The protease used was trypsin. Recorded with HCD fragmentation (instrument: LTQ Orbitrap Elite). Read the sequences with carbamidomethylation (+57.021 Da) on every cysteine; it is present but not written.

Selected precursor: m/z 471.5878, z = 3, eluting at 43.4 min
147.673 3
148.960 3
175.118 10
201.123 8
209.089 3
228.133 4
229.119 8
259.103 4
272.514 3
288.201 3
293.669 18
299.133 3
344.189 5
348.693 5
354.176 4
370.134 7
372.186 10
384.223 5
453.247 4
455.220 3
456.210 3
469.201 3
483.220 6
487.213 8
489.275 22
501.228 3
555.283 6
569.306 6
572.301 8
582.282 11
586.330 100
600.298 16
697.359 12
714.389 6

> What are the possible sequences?
VESGGGLVQPGGSLR [99%]

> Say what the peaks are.
y1+ 175.12
a2+ 201.12
VQ internal 228.13
b2+ 229.12
SGGG internal 259.10
y2+ 288.20
y6++ 293.67
PGGS internal 299.13
y7-H2O++ 348.69
b6-H2O+ 469.20
b6+ 487.21
y5+ 489.28
y6-NH3+ 569.31
a7+ 572.30
b7-H2O+ 582.28
y6+ 586.33
b7+ 600.30
y7-NH3+ 697.36
y7+ 714.39

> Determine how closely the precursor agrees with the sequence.
With a calculated m/z of 471.5879, the error comes to -0.3 ppm.

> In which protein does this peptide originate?
Immunoglobulin heavy variable 3-64D (IGHV3-64D, A0A0J9YX35), residues 24 to 38; number of other genes with the same peptide: 8.